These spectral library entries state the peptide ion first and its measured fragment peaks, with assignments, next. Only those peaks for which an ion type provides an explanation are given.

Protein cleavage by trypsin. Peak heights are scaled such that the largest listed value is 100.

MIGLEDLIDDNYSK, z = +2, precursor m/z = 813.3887
217.139 [50%] [a2]  245.125 [20%] [b2]  397.201 [15%] [y3]  626.265 [30%] [y5]  659.302 [15%] [b6]  741.305 [45%] [y6]  854.383 [40%] [y7]  967.466 [45%] [y8]
1082.504 [80%] [y9]  1211.531 [81%] [y10]  1381.647 [100%] [y12]
Confidence in the match: 99%